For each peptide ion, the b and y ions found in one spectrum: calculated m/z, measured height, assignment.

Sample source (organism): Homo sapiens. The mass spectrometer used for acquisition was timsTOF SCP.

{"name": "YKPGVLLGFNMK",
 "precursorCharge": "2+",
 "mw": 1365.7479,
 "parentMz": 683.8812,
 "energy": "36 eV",
 "ms2": [
  {"mz": 292.166, "intensity": 354, "assignment": "b2"},
  {"mz": 392.196, "intensity": 580, "assignment": "y3"},
  {"mz": 545.308, "intensity": 722, "assignment": "b5"},
  {"mz": 596.286, "intensity": 767, "assignment": "y5"},
  {"mz": 709.370, "intensity": 935, "assignment": "y6"},
  {"mz": 822.454, "intensity": 335, "assignment": "y7"},
  {"mz": 978.544, "intensity": 470, "assignment": "y9"},
  {"mz": 1075.597, "intensity": 999, "assignment": "y10"}
]}

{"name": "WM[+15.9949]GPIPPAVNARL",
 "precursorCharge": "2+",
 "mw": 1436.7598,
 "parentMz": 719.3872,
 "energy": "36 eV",
 "ms2": [
  {"mz": 334.122, "intensity": 999, "assignment": "b2"},
  {"mz": 359.240, "intensity": 841, "assignment": "y3"},
  {"mz": 391.143, "intensity": 772, "assignment": "b3"},
  {"mz": 473.283, "intensity": 761, "assignment": "y4"},
  {"mz": 572.352, "intensity": 939, "assignment": "y5"},
  {"mz": 601.280, "intensity": 900, "assignment": "b5"},
  {"mz": 698.333, "intensity": 89, "assignment": "b6"},
  {"mz": 740.441, "intensity": 880, "assignment": "y7"},
  {"mz": 837.494, "intensity": 772, "assignment": "y8"},
  {"mz": 950.578, "intensity": 277, "assignment": "y9"},
  {"mz": 1047.631, "intensity": 623, "assignment": "y10"},
  {"mz": 1104.652, "intensity": 435, "assignment": "y11"}
]}

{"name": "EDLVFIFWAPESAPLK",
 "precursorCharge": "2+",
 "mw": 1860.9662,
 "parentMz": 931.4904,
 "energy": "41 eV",
 "ms2": [
  {"mz": 245.077, "intensity": 837, "assignment": "b2"},
  {"mz": 357.250, "intensity": 227, "assignment": "y3"},
  {"mz": 358.161, "intensity": 617, "assignment": "b3"},
  {"mz": 428.287, "intensity": 357, "assignment": "y4"},
  {"mz": 457.229, "intensity": 747, "assignment": "b4"},
  {"mz": 515.319, "intensity": 999, "assignment": "y5"},
  {"mz": 604.298, "intensity": 374, "assignment": "b5"},
  {"mz": 717.382, "intensity": 471, "assignment": "b6"},
  {"mz": 741.414, "intensity": 650, "assignment": "y7"},
  {"mz": 812.451, "intensity": 901, "assignment": "y8"},
  {"mz": 864.450, "intensity": 382, "assignment": "b7"},
  {"mz": 998.531, "intensity": 999, "assignment": "y9"},
  {"mz": 1050.530, "intensity": 317, "assignment": "b8"},
  {"mz": 1121.567, "intensity": 422, "assignment": "b9"},
  {"mz": 1145.599, "intensity": 634, "assignment": "y10"},
  {"mz": 1258.683, "intensity": 455, "assignment": "y11"},
  {"mz": 1405.751, "intensity": 447, "assignment": "y12"}
]}

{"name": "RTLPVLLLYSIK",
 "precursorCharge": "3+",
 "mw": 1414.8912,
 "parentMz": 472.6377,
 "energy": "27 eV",
 "ms2": [
  {"mz": 260.197, "intensity": 999, "assignment": "y2"},
  {"mz": 567.361, "intensity": 770, "assignment": "b5"},
  {"mz": 623.376, "intensity": 869, "assignment": "y5"},
  {"mz": 736.460, "intensity": 473, "assignment": "y6"},
  {"mz": 1156.709, "intensity": 69, "assignment": "b10"}
]}

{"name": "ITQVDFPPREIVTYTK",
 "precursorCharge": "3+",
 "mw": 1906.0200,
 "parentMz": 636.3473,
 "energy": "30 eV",
 "ms2": [
  {"mz": 343.198, "intensity": 805, "assignment": "b3"},
  {"mz": 442.266, "intensity": 674, "assignment": "b4"},
  {"mz": 512.271, "intensity": 767, "assignment": "y4"},
  {"mz": 602.340, "intensity": 612, "assignment": "y10^2"},
  {"mz": 611.340, "intensity": 589, "assignment": "y5"},
  {"mz": 704.361, "intensity": 333, "assignment": "b6"},
  {"mz": 733.388, "intensity": 914, "assignment": "y12^2"},
  {"mz": 782.922, "intensity": 999, "assignment": "y13^2"},
  {"mz": 846.951, "intensity": 619, "assignment": "y14^2"},
  {"mz": 897.475, "intensity": 751, "assignment": "y15^2"},
  {"mz": 898.467, "intensity": 349, "assignment": "b8"}
]}

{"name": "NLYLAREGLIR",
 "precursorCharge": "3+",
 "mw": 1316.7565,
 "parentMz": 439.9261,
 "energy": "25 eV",
 "ms2": [
  {"mz": 401.287, "intensity": 595, "assignment": "y3"},
  {"mz": 407.748, "intensity": 948, "assignment": "y7^2"},
  {"mz": 458.309, "intensity": 558, "assignment": "y4"},
  {"mz": 464.290, "intensity": 999, "assignment": "y8^2"},
  {"mz": 545.822, "intensity": 771, "assignment": "y9^2"},
  {"mz": 602.364, "intensity": 661, "assignment": "y10^2"}
]}

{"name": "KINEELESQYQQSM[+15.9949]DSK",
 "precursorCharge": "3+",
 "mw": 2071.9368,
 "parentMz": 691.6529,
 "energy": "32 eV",
 "ms2": [
  {"mz": 234.145, "intensity": 999, "assignment": "y2"},
  {"mz": 349.172, "intensity": 563, "assignment": "y3"},
  {"mz": 356.229, "intensity": 359, "assignment": "b3"},
  {"mz": 420.182, "intensity": 789, "assignment": "y7^2"},
  {"mz": 428.724, "intensity": 630, "assignment": "b7^2"},
  {"mz": 485.272, "intensity": 287, "assignment": "b4"},
  {"mz": 496.207, "intensity": 328, "assignment": "y4"},
  {"mz": 501.713, "intensity": 856, "assignment": "y8^2"},
  {"mz": 536.269, "intensity": 338, "assignment": "b9^2"},
  {"mz": 583.239, "intensity": 476, "assignment": "y5"},
  {"mz": 609.259, "intensity": 856, "assignment": "y10^2"},
  {"mz": 614.314, "intensity": 118, "assignment": "b5"},
  {"mz": 617.801, "intensity": 599, "assignment": "b10^2"},
  {"mz": 711.298, "intensity": 666, "assignment": "y6"},
  {"mz": 727.398, "intensity": 538, "assignment": "b6"},
  {"mz": 794.843, "intensity": 507, "assignment": "y13^2"},
  {"mz": 839.356, "intensity": 476, "assignment": "y7"},
  {"mz": 856.441, "intensity": 374, "assignment": "b7"},
  {"mz": 943.473, "intensity": 328, "assignment": "b8"},
  {"mz": 1002.420, "intensity": 271, "assignment": "y8"},
  {"mz": 1071.532, "intensity": 768, "assignment": "b9"},
  {"mz": 1130.478, "intensity": 328, "assignment": "y9"},
  {"mz": 1217.510, "intensity": 271, "assignment": "y10"},
  {"mz": 1234.595, "intensity": 410, "assignment": "b10"}
]}

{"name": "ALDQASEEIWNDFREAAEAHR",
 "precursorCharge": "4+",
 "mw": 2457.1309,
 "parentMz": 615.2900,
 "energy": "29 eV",
 "ms2": [
  {"mz": 383.215, "intensity": 494, "assignment": "y3"},
  {"mz": 428.214, "intensity": 386, "assignment": "b4"},
  {"mz": 470.241, "intensity": 407, "assignment": "y8^2"},
  {"mz": 499.251, "intensity": 386, "assignment": "b5"},
  {"mz": 543.776, "intensity": 646, "assignment": "y9^2"},
  {"mz": 586.283, "intensity": 434, "assignment": "b6"},
  {"mz": 601.289, "intensity": 711, "assignment": "y10^2"},
  {"mz": 654.332, "intensity": 380, "assignment": "y6"},
  {"mz": 658.311, "intensity": 999, "assignment": "y11^2"},
  {"mz": 715.326, "intensity": 521, "assignment": "b7"},
  {"mz": 751.350, "intensity": 815, "assignment": "y12^2"},
  {"mz": 807.892, "intensity": 250, "assignment": "y13^2"},
  {"mz": 844.368, "intensity": 331, "assignment": "b8"},
  {"mz": 872.414, "intensity": 494, "assignment": "y14^2"},
  {"mz": 957.452, "intensity": 413, "assignment": "b9"},
  {"mz": 980.451, "intensity": 538, "assignment": "y16^2"},
  {"mz": 1015.969, "intensity": 624, "assignment": "y17^2"}
]}